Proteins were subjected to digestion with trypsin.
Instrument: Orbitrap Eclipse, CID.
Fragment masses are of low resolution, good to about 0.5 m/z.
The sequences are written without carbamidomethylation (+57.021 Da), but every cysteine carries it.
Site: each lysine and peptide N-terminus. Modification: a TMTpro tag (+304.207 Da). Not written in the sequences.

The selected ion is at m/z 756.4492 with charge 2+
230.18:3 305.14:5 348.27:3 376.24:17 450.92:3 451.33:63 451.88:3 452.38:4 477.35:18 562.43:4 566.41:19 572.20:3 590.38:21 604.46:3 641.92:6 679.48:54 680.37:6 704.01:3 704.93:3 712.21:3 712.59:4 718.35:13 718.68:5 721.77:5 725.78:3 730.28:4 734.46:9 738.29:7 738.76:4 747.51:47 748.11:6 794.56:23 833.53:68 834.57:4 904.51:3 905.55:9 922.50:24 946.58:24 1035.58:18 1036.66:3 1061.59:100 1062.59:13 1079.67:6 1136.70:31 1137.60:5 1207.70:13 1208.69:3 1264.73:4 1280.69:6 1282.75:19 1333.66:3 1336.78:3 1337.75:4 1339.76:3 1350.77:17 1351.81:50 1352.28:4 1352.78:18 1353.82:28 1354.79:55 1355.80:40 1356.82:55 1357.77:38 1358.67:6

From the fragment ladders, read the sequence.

Precursor (2+) at m/z 756.4492: neutral mass 1510.884 Da.

y series, reading in from the C-terminus, initial value water plus a proton (19.018):
y1 451.33: +432.31 = K(+304.21)
y2 566.41: +115.08 = D
y3 679.48: +113.07 = L/I
y4 794.56: +115.08 = D
y5 922.50: +127.94 = Q
y6 1035.58: +113.08 = L/I
y7 1136.70: +101.12 = T
Step from the final y ion to the whole peptide (MH+): 375.19 = A with the terminal +304.21

The b series goes from the N-terminus, and its starting value is a proton (1.007):
b1 376.24: +375.23 = A with the terminal +304.21
b2 477.35: +101.11 = T
b3 590.38: +113.03 = L/I
b4 718.35: +127.97 = Q
b5 833.53: +115.18 = D
b6 946.58: +113.05 = L/I
b7 1061.59: +115.01 = D
Remaining mass between the last b ion and MH+ - H2O: 432.29 = K(+304.21)

The peptide assignment is ATIQDLDK, for which the calculated mass is 1510.885 Da. Caveat: nothing in these steps tells L from I.

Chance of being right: 99%
Fragment assignments:
y1 451.33
y2 566.41
y3 679.48
y4 794.56
y5 922.50
y6 1035.58
y7 1136.70
b1 376.24
b2 477.35
b3 590.38
b4 718.35
b5 833.53
b6 946.58
b7 1061.59
y5-H2O 904.51
y5-NH3 905.55
a1 348.27
a3 562.43
parent-H2O^2 747.51
y3+i 680.37
b5+i 834.57
y6+i 1036.66
b7+i 1062.59
y7+i 1137.60